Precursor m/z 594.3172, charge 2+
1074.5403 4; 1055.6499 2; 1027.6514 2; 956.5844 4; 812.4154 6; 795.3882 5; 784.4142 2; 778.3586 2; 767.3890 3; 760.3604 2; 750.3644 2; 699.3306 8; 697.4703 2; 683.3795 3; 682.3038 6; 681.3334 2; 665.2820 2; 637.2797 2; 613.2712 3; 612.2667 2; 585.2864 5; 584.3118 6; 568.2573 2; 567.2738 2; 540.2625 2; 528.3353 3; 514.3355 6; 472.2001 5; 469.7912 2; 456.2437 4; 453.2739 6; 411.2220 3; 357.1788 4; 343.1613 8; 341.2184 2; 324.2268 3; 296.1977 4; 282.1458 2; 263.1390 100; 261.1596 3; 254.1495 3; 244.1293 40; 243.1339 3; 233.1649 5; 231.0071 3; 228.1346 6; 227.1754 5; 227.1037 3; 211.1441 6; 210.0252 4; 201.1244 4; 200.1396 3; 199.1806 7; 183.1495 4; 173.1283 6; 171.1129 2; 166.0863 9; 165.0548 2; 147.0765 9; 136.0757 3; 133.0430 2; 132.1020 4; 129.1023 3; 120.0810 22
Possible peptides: {"LNDLENIIPF": 0.99}
Monoisotopic mass: 1186.6234 Da; Mass error: -3.0 ppm; Source protein: Microsomal glutathione S-transferase 1 (MGST1, P10620); Protein's organism: Homo sapiens; Precursor neutral mass: 1186.620 Da; Termini: one end was not made by the enzyme; Order not fixed by the main ion series: none
Annotation: 166.0863 [y(1)]; 263.1390 [y(2)]; 1074.5403 [y(9)]; 228.1346 [b(2)]; 343.1613 [b(3)]; 456.2437 [b(4)]; 585.2864 [b(5)]; 699.3306 [b(6)]; 812.4154 [b(7)]; 567.2738 [b(5)-H2O]; 568.2573 [b(5)-NH3]; 682.3038 [b(6)-NH3]; 795.3882 [b(7)-NH3]; 200.1396 [a(2)]; 183.1495 [internal IP-CO]; 199.1806 [internal II-CO]; 211.1441 [internal IP]; 227.1754 [internal II]; 243.1339 [internal LE]; 324.2268 [internal IIP]; 341.2184 [internal NII]; 357.1788 [internal LEN]; 472.2001 [internal NDLE]; 120.0810 [immonium F]

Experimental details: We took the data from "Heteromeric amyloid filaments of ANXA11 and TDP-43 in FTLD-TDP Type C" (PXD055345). The sample under study is from Homo sapiens. Sample conditions: material: prefrontal cortex, sarkosyl-insoluble filament extract; clinical group: FTLD-TDP type C; extract: sarkosyl-insoluble, chymotrypsin digest; fraction: 3. Protease: chymotrypsin. The mass spectrometer used was Q Exactive Plus, with HCD as the fragmentation method.